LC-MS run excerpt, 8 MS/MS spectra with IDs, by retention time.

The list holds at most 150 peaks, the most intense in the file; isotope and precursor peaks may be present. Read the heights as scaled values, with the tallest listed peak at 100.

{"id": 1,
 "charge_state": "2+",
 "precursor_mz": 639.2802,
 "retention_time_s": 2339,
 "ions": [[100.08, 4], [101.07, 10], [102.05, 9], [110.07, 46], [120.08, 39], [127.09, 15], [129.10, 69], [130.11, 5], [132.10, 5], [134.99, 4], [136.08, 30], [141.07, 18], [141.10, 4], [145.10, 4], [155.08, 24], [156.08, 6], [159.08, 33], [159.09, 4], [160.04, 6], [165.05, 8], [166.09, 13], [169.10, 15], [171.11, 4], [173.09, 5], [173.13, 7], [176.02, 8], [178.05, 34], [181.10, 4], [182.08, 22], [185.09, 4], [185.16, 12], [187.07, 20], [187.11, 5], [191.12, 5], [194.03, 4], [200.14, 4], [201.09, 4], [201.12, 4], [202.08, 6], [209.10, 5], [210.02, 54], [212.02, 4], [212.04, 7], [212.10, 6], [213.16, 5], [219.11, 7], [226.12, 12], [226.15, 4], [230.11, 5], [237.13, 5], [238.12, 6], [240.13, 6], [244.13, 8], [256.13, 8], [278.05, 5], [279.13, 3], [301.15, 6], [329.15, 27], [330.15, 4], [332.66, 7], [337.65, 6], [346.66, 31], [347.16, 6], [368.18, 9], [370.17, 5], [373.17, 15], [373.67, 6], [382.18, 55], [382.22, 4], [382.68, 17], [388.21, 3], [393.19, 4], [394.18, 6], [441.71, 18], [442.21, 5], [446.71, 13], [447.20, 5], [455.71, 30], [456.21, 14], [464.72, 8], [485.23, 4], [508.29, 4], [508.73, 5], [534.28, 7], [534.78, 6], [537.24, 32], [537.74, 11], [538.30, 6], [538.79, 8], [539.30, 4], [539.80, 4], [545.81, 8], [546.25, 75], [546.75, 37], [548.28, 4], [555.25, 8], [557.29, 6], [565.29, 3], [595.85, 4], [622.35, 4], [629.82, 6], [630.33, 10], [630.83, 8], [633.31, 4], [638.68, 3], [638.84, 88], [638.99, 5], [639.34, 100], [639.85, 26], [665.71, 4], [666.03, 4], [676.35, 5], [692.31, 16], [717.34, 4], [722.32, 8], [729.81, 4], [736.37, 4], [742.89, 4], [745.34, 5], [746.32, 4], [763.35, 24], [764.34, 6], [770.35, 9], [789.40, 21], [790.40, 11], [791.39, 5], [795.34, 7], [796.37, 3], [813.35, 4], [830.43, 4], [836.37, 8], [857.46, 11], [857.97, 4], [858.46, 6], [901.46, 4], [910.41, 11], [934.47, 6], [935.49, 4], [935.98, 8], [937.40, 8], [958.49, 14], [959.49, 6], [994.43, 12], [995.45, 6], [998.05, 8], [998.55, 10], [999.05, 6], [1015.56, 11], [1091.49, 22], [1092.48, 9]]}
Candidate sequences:
#1 GEPGTNGQHAFY (firm, 99%)
Molecular formula: C56H76N16O19 | Calculated mass: 1276.5473 Da | Bond coverage: 8 of 11 | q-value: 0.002
Ion assignments:
101.07 → imm(Q)
102.05 → imm(E)
110.07 → imm(H)
120.08 → imm(F)
136.08 → imm(Y)
159.08 → a2+
182.08 → y1+
187.07 → b2+
256.13 → a3+
329.15 → y2+
330.15 → y2+ iso1
370.17 → int PGTN
382.18 → y3-H2O+
394.18 → int GQHA
537.24 → y4+
546.25 → y10++
546.75 → y10++ iso1
555.25 → int PGTNGQ
722.32 → y6+
836.37 → y7+
937.40 → y8+
994.43 → y9+
1091.49 → y10+

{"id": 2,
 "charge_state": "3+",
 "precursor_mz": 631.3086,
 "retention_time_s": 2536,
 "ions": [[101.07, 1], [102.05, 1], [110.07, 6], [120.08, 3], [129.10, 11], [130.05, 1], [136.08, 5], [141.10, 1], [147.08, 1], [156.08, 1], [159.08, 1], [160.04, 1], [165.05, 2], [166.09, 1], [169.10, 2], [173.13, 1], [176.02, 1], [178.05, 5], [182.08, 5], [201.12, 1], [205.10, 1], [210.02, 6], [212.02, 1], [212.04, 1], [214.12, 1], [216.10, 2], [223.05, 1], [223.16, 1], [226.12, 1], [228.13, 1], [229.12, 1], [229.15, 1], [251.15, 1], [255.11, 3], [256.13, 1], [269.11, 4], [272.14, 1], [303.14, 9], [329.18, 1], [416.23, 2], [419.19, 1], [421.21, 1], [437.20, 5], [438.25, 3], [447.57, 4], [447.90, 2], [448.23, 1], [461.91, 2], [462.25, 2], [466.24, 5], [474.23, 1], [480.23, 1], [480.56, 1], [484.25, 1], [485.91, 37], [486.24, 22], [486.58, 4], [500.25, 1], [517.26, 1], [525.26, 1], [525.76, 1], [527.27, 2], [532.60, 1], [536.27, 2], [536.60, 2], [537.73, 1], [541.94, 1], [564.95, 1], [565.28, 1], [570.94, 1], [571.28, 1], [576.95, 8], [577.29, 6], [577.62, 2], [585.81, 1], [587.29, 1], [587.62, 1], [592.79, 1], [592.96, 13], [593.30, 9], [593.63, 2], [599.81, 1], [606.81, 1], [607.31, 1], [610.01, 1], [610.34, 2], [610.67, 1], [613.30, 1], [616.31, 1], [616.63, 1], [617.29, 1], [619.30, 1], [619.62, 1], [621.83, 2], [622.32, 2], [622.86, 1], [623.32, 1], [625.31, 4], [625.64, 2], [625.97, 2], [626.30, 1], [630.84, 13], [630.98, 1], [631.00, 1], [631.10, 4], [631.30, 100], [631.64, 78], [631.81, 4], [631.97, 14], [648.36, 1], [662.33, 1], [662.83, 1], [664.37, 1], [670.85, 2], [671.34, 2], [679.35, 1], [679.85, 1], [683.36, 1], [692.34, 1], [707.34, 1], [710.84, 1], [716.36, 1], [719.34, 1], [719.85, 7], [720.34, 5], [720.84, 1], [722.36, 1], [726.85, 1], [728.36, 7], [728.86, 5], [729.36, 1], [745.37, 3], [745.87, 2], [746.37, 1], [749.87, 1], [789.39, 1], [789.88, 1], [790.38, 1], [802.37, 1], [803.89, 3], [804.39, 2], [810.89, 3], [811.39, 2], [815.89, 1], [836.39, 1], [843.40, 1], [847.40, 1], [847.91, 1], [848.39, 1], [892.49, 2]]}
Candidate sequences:
#1 DRMPTLERGRQDPASY (firm, 98%)
Molecular formula: C78H126N26O27S | Calculated mass: 1890.9006 Da | Bond coverage: 11 of 15 | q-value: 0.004
Ion assignments:
101.07 → imm(Q)
102.05 → imm(E)
136.08 → imm(Y)
182.08 → y1+
255.11 → b2-NH3+
256.13 → int PAS
269.11 → y2+
272.14 → b2+
419.19 → y4-H2O+
437.20 → y4+
500.25 → b8++
525.26 → y9++
525.76 → y9++ iso1
592.96 → y15+++
593.30 → y15+++ iso1
593.63 → y15+++ iso2
606.81 → b10++
607.31 → b10++ iso1
625.31 → precursor-H2O+++
625.64 → precursor-H2O+++ iso1
625.97 → precursor-H2O+++ iso2
631.30 → precursor+++
631.64 → precursor+++ iso1
631.97 → precursor+++ iso2
662.33 → b11-NH3++
662.83 → b11-NH3++ iso1
670.85 → b11++
671.34 → b11++ iso1
719.85 → b12-NH3++
720.34 → b12-NH3++ iso1
720.84 → b12-NH3++ iso2
728.36 → b12++
728.86 → b12++ iso1
729.36 → b12++ iso2
745.37 → y13++
745.87 → y13++ iso1
746.37 → y13++ iso2
803.89 → b14-NH3++
804.39 → b14-NH3++ iso1
810.89 → y14++
811.39 → y14++ iso1
836.39 → y7+
843.40 → b7+

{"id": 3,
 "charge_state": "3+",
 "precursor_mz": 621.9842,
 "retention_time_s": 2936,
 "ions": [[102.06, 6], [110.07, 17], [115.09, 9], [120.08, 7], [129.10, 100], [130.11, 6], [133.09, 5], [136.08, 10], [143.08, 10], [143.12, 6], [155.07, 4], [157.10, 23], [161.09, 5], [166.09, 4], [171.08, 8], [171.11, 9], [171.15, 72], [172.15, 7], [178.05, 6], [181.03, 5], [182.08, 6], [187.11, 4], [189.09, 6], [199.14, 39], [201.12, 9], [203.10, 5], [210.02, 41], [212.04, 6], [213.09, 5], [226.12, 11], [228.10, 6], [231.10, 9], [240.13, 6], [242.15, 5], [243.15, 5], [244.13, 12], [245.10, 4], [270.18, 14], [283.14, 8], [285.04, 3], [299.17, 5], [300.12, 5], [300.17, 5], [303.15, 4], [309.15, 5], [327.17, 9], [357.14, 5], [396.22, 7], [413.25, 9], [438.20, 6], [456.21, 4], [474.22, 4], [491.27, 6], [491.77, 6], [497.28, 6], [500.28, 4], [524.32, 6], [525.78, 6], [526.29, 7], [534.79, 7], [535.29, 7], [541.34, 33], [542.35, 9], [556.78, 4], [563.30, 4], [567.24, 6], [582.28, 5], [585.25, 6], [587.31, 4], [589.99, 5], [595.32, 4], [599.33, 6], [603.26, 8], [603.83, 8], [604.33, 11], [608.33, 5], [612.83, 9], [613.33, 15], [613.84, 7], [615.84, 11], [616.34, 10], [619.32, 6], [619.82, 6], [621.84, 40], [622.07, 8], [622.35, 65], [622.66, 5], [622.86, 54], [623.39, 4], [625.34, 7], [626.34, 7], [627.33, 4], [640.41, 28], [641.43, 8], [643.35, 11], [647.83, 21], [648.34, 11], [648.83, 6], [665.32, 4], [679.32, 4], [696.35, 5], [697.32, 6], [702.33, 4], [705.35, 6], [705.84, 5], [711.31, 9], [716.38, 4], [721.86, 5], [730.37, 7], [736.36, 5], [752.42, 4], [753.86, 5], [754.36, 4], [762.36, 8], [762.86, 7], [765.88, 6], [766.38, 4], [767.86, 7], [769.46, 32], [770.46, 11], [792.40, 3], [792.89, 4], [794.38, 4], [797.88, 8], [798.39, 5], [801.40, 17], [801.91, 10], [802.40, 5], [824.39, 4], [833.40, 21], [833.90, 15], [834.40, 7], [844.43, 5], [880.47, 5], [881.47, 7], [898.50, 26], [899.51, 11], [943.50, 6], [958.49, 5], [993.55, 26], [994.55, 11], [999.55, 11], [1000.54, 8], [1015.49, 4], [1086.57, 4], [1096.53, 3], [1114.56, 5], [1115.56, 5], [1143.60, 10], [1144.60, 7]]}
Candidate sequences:
#1 VVAANDGPM(+15.99)PQTREHLL (good, 90%)
Molecular formula: C79H130N24O26S | Calculated mass: 1862.9309 Da | Bond coverage: 7 of 16 | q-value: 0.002
Ion assignments:
102.06 → imm(E)
110.07 → imm(H)
171.15 → a2+
172.15 → a2+ iso1
199.14 → b2+
242.15 → int VAA
270.18 → b3+
309.15 → int PQT-H2O
327.17 → int PQT
497.28 → y8++
615.84 → y11-CH4SO++
616.34 → y11-CH4SO++ iso1
619.32 → y10++
619.82 → y10++ iso1
647.83 → y11++
648.34 → y11++ iso1
705.35 → y12++
705.84 → y12++ iso1
730.37 → y13-CH4SO++
753.86 → y13-NH3++
754.36 → y13-NH3++ iso1
762.36 → y13++
762.86 → y13++ iso1
765.88 → y14-CH4SO++
766.38 → y14-CH4SO++ iso1
797.88 → y14++
798.39 → y14++ iso1
801.40 → y15-CH4SO++
801.91 → y15-CH4SO++ iso1
833.40 → y15++
833.90 → y15++ iso1
834.40 → y15++ iso2
993.55 → y8+
994.55 → y8+ iso1

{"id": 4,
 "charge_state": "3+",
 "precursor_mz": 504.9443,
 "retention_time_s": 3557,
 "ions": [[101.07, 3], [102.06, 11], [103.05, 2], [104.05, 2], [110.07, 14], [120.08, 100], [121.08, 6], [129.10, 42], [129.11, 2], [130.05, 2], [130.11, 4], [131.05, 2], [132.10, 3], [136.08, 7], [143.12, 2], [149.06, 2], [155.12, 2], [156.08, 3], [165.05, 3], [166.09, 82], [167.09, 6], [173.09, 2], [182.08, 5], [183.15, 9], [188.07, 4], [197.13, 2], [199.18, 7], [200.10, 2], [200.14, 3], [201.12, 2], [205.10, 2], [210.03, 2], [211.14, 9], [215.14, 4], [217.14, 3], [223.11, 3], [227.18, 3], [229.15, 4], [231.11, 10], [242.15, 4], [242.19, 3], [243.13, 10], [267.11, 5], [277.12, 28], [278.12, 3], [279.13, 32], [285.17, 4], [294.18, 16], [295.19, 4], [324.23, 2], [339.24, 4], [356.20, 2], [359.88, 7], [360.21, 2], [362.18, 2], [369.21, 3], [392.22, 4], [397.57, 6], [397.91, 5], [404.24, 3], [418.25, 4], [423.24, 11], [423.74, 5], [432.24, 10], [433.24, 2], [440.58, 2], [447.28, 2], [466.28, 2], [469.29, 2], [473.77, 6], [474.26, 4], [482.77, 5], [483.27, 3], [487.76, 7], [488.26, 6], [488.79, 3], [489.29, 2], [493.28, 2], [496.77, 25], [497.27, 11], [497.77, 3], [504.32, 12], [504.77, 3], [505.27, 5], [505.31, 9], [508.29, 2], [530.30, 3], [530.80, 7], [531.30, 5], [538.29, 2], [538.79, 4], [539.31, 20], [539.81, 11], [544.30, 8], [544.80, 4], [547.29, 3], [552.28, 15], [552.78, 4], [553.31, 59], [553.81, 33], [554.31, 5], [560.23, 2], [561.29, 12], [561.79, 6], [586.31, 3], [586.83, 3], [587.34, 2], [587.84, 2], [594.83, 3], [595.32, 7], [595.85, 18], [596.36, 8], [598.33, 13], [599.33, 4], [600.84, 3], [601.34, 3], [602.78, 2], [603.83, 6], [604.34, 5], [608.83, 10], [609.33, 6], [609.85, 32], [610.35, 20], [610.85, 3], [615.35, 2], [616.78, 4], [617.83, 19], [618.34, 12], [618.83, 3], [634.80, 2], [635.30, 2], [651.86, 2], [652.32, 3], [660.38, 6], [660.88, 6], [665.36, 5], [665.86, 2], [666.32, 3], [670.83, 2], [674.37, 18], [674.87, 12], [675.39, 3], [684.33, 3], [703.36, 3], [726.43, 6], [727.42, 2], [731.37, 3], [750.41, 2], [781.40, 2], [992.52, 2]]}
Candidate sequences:
#1 AQRLEKHELIEF (firm, 99%)
Molecular formula: C68H109N19O20 | Calculated mass: 1511.8096 Da | Bond coverage: 9 of 11 | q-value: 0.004
Ion assignments:
101.07 → imm(Q)
102.06 → imm(E)
110.07 → imm(H)
120.08 → imm(F)
121.08 → imm(F) iso1
129.11 → imm(R)
166.09 → y1+
167.09 → y1+ iso1
199.18 → int LI-CO
200.10 → b2+
215.14 → int LE-CO
227.18 → int LI
243.13 → int LE
267.11 → int HE
277.12 → y2-H2O+
278.12 → y2-H2O+ iso1
285.17 → int QR
356.20 → b3+
423.24 → b7-H2O++
423.74 → b7-H2O++ iso1
469.29 → b4+
487.76 → b8-H2O++
488.26 → b8-H2O++ iso1
493.28 → int HELI
496.77 → b8++
497.27 → b8++ iso1
497.77 → b8++ iso2
508.29 → int LEKH
544.30 → b9-H2O++
544.80 → b9-H2O++ iso1
553.31 → b9++
553.81 → b9++ iso1
554.31 → b9++ iso2
598.33 → b5+
599.33 → b5+ iso1
609.85 → b10++
610.35 → b10++ iso1
610.85 → b10++ iso2
665.36 → b11-H2O++
665.86 → b11-H2O++ iso1
674.37 → b11++
674.87 → b11++ iso1
726.43 → b6+
992.52 → b8+

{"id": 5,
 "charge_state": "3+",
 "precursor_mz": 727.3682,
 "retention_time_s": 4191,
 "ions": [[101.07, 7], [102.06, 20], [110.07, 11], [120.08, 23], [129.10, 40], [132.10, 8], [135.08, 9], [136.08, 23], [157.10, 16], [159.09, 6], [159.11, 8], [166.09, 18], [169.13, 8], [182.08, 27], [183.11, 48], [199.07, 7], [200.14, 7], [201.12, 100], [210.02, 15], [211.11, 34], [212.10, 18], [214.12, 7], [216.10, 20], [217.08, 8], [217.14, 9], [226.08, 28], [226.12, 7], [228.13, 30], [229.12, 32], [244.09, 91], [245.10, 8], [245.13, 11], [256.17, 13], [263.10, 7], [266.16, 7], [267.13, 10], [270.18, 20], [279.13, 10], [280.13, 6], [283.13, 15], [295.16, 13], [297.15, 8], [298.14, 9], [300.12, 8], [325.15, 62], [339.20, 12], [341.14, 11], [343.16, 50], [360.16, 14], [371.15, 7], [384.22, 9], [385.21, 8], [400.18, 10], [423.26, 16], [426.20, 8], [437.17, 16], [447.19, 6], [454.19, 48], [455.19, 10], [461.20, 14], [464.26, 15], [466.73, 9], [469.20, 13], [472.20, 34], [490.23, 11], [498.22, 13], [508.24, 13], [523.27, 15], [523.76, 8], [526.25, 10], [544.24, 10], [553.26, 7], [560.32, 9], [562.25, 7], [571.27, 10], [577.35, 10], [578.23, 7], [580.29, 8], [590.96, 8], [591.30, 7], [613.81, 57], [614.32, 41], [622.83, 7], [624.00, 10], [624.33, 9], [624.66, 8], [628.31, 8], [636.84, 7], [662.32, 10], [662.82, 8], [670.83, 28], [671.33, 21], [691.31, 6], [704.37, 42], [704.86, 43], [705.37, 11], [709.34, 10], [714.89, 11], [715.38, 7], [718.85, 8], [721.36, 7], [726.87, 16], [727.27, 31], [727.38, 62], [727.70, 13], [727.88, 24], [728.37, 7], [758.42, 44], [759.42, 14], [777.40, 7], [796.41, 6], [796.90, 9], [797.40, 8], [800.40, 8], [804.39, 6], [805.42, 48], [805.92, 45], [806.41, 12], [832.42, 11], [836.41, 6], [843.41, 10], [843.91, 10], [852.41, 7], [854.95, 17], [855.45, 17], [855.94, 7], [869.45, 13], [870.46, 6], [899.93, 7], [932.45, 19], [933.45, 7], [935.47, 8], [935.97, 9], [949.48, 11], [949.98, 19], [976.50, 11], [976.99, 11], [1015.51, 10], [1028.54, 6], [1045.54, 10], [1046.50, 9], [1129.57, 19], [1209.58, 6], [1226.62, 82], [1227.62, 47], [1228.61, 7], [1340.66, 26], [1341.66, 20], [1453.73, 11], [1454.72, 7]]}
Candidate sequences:
#1 EVNEVGVLNPNEQPTHKLY (firm, 99%)
Molecular formula: C96H150N26O32 | Calculated mass: 2179.0909 Da | Bond coverage: 14 of 18 | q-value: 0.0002
Ion assignments:
101.07 → imm(Q)
102.06 → a1+
110.07 → imm(H)
129.10 → int VG-CO
136.08 → imm(Y)
157.10 → int VG
182.08 → y1+
200.14 → int LN-CO
201.12 → a2+
211.11 → b2-H2O+
212.10 → int NP
214.12 → int VN
216.10 → int NE-CO
226.08 → int NE-H2O
226.12 → int QP
228.13 → int LN
229.12 → b2+
244.09 → int NE
245.10 → int NE iso1
256.17 → int VGV
266.16 → int HK
270.18 → int GVL
295.16 → y2+
325.15 → b3-H2O+
341.14 → int PNE
343.16 → b3+
384.22 → int GVLN
400.18 → int NEVG
423.26 → y3+
454.19 → b4-H2O+
455.19 → int NPNE
464.26 → int PTHK
469.20 → int PNEQ
472.20 → b4+
553.26 → b5-H2O+
560.32 → y4+
571.27 → b5+
577.35 → int PTHKL
613.81 → y10++
614.32 → y10++ iso1
662.32 → y11-NH3++
670.83 → y11++
671.33 → y11++ iso1
721.36 → precursor-H2O+++
758.42 → y6+
759.42 → y6+ iso1
796.41 → y14-H2O++
796.90 → y14-NH3++
797.40 → y14-NH3++ iso1
805.42 → y14++
805.92 → y14++ iso1
854.95 → y15++
855.45 → y15++ iso1
855.94 → y15++ iso2
869.45 → y7-NH3+
870.46 → y7-NH3+ iso1
976.50 → y17++
1015.51 → y8+
1129.57 → y9+
1209.58 → y10-NH3+
1226.62 → y10+
1227.62 → y10+ iso1
1340.66 → y11+
1341.66 → y11+ iso1
1453.73 → y12+

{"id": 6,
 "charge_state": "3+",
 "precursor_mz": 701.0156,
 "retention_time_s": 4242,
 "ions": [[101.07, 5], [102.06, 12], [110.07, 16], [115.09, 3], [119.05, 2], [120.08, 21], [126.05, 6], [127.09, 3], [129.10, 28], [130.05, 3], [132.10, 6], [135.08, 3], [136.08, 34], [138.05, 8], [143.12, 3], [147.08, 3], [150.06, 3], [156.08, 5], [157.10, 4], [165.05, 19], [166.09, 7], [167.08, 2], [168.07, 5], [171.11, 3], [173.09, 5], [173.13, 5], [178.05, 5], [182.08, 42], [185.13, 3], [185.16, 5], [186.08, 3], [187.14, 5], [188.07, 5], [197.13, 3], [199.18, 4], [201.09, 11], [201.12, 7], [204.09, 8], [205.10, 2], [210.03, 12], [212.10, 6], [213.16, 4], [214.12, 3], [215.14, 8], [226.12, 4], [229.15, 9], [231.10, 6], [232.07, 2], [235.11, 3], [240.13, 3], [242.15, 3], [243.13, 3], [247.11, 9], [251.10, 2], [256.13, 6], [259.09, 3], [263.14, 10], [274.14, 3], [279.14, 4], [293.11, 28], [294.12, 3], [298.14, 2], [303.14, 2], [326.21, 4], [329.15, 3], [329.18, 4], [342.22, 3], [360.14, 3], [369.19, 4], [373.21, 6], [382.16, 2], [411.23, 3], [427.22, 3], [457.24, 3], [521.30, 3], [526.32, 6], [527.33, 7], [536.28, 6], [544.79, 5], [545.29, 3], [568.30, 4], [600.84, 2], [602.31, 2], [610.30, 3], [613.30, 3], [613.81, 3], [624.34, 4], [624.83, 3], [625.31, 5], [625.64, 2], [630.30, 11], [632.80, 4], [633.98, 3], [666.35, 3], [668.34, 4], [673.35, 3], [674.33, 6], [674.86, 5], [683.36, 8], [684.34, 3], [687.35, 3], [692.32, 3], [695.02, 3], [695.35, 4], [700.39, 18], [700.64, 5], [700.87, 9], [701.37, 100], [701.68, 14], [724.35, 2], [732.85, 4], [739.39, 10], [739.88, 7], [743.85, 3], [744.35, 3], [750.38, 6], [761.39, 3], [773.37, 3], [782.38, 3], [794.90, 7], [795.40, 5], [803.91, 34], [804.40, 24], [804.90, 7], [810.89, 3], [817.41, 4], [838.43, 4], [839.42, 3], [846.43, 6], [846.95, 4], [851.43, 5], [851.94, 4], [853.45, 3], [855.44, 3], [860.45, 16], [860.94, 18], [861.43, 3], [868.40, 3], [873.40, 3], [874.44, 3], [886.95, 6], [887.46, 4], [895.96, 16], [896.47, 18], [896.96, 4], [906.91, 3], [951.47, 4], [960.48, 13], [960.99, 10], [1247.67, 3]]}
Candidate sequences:
#1 GKRPTKDSYTLTEELAEY (good, 90%)
Molecular formula: C92H145N23O33 | Calculated mass: 2100.0375 Da | Bond coverage: 8 of 17 | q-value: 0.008
Ion assignments:
102.06 → imm(E)
136.08 → imm(Y)
182.08 → y1+
293.11 → y2-H2O+
294.12 → y2-H2O+ iso1
342.22 → b3+
360.14 → int TEE
382.16 → y3+
624.34 → b11++
666.35 → b12-NH3++
674.86 → b12++
692.32 → int PTKDSY
695.02 → precursor-H2O+++
695.35 → precursor-H2O+++ iso1
739.39 → b13++
794.90 → b14-H2O++
795.40 → b14-H2O++ iso1
803.91 → b14++
804.40 → b14++ iso1
804.90 → b14++ iso2
851.94 → b15-NH3++
853.45 → b8-NH3+
860.45 → b15++
860.94 → b15++ iso1
886.95 → b16-H2O++
887.46 → b16-H2O++ iso1
895.96 → b16++
896.47 → b16++ iso1
896.96 → b16++ iso2
951.47 → b17-H2O++
960.48 → b17++
960.99 → b17++ iso1
1247.67 → b11+

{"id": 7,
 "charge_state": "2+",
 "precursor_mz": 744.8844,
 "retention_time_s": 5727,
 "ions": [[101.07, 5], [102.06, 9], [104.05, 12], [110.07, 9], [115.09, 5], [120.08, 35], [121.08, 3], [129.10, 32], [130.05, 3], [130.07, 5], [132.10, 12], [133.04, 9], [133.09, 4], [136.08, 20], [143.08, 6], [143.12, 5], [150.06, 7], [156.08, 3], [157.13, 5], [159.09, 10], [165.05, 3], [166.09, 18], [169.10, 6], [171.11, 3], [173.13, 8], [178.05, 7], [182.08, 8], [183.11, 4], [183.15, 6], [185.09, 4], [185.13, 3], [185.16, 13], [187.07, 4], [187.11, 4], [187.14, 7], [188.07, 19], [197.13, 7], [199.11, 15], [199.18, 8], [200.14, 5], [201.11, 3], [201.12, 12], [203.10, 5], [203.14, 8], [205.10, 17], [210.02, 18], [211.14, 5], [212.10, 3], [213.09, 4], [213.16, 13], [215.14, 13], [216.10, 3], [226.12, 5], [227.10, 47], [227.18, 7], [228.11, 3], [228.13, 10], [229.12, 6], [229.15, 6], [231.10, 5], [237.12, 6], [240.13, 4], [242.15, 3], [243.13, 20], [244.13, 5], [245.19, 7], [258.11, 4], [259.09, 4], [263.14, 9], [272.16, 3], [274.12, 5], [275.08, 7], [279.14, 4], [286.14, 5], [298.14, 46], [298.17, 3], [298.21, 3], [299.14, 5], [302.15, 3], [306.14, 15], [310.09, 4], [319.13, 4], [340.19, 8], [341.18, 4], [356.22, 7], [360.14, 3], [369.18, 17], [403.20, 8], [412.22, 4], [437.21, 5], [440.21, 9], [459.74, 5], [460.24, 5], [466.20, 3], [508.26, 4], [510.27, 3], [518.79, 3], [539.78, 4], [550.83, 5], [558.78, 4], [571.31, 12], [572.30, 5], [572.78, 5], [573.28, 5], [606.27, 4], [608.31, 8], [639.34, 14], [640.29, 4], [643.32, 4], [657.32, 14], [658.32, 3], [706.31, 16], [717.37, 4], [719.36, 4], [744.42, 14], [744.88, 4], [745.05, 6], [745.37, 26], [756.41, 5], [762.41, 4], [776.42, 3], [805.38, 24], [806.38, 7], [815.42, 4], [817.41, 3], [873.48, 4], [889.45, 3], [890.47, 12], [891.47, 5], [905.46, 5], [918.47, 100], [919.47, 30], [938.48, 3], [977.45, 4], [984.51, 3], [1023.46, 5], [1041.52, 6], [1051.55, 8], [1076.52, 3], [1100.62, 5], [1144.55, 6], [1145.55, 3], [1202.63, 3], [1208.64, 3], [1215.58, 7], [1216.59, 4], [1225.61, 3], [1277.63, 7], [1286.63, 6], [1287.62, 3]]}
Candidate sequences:
#1 RESFADVLPEAAAL (good, 90%)
Molecular formula: C66H105N17O22 | Calculated mass: 1487.7620 Da | Bond coverage: 8 of 13 | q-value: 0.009
Ion assignments:
102.06 → imm(E)
120.08 → imm(F)
121.08 → imm(F) iso1
132.10 → y1+
185.13 → y2-H2O+
203.14 → y2+
286.14 → int ADV
298.14 → int PEA
299.14 → int PEA iso1
306.14 → int SFA
340.19 → int LPE
369.18 → int PEAA
403.20 → b7++
440.21 → int PEAAA
459.74 → b8++
460.24 → b8++ iso1
508.26 → b9++
571.31 → y6+
572.78 → b10++
573.28 → b5-H2O+
608.31 → b11++
706.31 → b6+
744.88 → precursor++
805.38 → b7+
806.38 → b7+ iso1
890.47 → a8+
891.47 → a8+ iso1
918.47 → b8+
919.47 → b8+ iso1
1144.55 → b10+
1145.55 → b10+ iso1
1215.58 → b11+
1216.59 → b11+ iso1
1286.63 → b12+

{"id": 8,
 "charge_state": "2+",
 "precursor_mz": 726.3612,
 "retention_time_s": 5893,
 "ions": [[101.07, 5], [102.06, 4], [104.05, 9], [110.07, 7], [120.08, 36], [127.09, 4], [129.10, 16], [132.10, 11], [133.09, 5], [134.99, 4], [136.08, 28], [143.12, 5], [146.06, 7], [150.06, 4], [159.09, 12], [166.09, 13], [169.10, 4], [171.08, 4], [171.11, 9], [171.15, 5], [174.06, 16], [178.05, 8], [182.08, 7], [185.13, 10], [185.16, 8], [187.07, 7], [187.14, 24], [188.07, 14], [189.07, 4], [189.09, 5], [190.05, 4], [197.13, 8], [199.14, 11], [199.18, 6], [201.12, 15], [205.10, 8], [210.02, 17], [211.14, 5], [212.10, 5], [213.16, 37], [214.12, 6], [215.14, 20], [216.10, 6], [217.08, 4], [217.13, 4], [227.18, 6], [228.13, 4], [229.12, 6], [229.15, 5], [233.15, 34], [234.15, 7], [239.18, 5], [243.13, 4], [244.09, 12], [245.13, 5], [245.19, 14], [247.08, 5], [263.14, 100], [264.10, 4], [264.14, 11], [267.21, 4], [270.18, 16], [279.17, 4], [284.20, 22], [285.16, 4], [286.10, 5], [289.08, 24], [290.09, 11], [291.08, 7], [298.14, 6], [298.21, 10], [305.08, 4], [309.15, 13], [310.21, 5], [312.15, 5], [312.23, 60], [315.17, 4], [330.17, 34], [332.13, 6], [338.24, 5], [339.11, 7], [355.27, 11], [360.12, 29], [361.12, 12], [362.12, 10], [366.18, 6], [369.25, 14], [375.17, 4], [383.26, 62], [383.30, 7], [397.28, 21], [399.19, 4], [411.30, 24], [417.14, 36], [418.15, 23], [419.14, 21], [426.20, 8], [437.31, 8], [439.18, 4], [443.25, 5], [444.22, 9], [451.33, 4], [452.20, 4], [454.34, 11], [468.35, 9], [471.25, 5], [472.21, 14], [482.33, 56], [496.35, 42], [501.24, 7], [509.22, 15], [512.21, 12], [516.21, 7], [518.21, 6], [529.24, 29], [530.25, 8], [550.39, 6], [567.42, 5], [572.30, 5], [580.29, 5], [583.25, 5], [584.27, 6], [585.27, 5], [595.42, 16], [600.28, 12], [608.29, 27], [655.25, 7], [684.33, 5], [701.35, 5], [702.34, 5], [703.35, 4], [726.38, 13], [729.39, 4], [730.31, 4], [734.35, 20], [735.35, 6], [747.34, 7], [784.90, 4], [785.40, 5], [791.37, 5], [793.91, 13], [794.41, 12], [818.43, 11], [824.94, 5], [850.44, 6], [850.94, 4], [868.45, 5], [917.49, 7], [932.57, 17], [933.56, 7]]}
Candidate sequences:
#1 TLDIFAGPPNYPF (good, 95%)
Molecular formula: C71H98N14O19 | Calculated mass: 1450.7133 Da | Bond coverage: 8 of 12 | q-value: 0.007
Ion assignments:
120.08 → imm(F)
136.08 → imm(Y)
166.09 → y1+
187.14 → a2+
197.13 → b2-H2O+
215.14 → b2+
263.14 → y2+
264.14 → y2+ iso1
309.15 → int PPN
312.15 → b3-H2O+
330.17 → b3+
366.18 → int GPPN
375.17 → int PNY
426.20 → y3+
443.25 → b4+
734.35 → y6+
735.35 → y6+ iso1
791.37 → y7+

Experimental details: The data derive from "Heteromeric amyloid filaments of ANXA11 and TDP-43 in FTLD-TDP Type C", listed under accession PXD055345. Taxon: Homo sapiens. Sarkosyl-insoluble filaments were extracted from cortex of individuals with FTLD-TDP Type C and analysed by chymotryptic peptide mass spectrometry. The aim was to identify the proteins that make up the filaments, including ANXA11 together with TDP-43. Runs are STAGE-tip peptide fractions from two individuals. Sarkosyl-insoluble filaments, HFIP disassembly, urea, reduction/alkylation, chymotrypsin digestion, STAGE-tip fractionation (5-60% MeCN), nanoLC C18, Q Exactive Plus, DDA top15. Experimental condition: material: prefrontal cortex, sarkosyl-insoluble filament extract; clinical group: FTLD-TDP type C; extract: sarkosyl-insoluble, chymotrypsin digest; fraction: 2. The digest was prepared with chymotrypsin. Fragmentation: HCD; instrument: Q Exactive Plus.